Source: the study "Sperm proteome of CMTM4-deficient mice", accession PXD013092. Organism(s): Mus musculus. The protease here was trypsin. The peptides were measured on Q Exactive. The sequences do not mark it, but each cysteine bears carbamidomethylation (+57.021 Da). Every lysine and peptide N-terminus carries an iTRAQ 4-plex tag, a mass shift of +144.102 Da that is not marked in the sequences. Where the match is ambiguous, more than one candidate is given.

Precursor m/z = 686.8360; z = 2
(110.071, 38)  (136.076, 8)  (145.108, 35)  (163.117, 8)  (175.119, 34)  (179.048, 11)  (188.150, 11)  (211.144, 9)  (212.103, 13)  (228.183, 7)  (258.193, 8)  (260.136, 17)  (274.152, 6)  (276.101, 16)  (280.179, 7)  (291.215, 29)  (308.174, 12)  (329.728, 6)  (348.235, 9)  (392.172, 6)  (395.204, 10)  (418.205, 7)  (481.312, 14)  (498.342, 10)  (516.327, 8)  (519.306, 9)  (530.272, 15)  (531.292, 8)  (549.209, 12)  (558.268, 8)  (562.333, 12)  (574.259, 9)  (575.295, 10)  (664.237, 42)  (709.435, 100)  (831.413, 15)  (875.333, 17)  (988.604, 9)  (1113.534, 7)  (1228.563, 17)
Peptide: DCEDPNPLIR (almost certain, 99%)
PTMs: only the fixed ones
Formula: C54[13C]3H93N16[15N]O20S
Calculated mass: 1371.6574 Da
Precursor mass error: -0.0 ppm
Intensity explained: 50%
Bond coverage: 5 of 9
Peak labels:
(110.071, 38) [?]  (136.076, 8) [?]  (145.108, 35) [whole tag]  (163.117, 8) [?]  (175.119, 34) [y1+]  (179.048, 11) [?]  (188.150, 11) [?]  (211.144, 9) [int(PL)]  (212.103, 13) [int(PN)]  (228.183, 7) [?]  (258.193, 8) [?]  (260.136, 17) [b1+]  (274.152, 6) [?]  (276.101, 16) [?]  (280.179, 7) [?]  (291.215, 29) [?]  (308.174, 12) [?]  (329.728, 6) [?]  (348.235, 9) [?]  (392.172, 6) [a2+]  (395.204, 10) [?]  (418.205, 7) [?]  (481.312, 14) [y4-NH3+]  (498.342, 10) [y4+]  (516.327, 8) [?]  (519.306, 9) [?]  (530.272, 15) [?]  (531.292, 8) [?]  (549.209, 12) [b3+]  (558.268, 8) [?]  (562.333, 12) [?]  (574.259, 9) [?]  (575.295, 10) [?]  (664.237, 42) [b4+]  (709.435, 100) [y6+]  (831.413, 15) [?]  (875.333, 17) [b6+]  (988.604, 9) [?]  (1113.534, 7) [y9+]  (1228.563, 17) [?]